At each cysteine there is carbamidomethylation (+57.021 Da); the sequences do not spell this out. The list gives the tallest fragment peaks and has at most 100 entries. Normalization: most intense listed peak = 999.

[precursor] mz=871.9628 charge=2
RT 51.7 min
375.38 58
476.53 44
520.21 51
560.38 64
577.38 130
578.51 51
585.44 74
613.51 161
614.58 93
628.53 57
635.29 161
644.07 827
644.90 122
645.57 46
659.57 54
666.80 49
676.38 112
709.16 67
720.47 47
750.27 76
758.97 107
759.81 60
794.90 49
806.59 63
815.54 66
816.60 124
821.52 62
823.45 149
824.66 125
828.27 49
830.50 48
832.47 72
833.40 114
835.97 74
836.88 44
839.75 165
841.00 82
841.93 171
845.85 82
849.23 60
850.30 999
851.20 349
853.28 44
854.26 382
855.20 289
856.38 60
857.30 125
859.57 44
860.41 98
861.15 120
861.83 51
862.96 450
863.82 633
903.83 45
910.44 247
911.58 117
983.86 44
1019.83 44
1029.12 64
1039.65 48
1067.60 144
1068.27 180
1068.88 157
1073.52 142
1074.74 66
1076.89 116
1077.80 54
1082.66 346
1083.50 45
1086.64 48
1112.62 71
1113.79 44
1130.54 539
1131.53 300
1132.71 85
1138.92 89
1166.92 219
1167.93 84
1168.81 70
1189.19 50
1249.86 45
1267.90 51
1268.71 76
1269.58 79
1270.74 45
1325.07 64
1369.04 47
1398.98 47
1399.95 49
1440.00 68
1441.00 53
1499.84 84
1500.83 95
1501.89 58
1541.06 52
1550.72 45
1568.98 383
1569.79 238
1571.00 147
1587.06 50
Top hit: ILTERGYSFVTTAER
Match confidence: high
PTMs: none | Formula: C77H123N21O25 | Calculated mass: 1741.8999 Da | Precursor error: +6.4 ppm | Cleavages seen: 11 of 14
Peak assignments: {"375.38": "y3", "577.38": "y5", "676.38": "y6", "823.45": "y7", "910.44": "y8", "1073.52": "y9", "1130.54": "y10", "644.07": "y11^2", "758.97": "y13^2", "613.51": "b5", "833.40": "b7", "1067.60": "b9", "1267.90": "b11", "1568.98": "b14", "560.38": "y5-NH3", "1112.62": "y10-H2O", "1268.71": "y11-H2O", "1269.58": "y11-NH3", "1499.84": "y13-NH3", "816.60": "b7-NH3", "1550.72": "b14-H2O", "585.44": "a5", "862.96": "parent-H2O^2", "863.82": "parent-NH3^2", "578.51": "y5 13C", "911.58": "y8 13C", "1113.79": "y10-H2O 13C", "1131.53": "y10 13C", "1270.74": "y11-NH3 13C", "1500.83": "y13-NH3 13C", "1569.79": "b14 13C"}

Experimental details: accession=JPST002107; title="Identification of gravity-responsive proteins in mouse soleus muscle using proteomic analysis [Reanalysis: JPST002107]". Source organism: Mus musculus. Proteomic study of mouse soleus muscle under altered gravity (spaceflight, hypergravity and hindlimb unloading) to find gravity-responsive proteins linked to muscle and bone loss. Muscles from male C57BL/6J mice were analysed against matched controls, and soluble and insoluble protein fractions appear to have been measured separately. The proteins were cleaved with trypsin. The measurements used LTQ Orbitrap Elite as the mass spectrometer and CID for fragmentation. Fragment masses are of low resolution, good to about 0.5 m/z.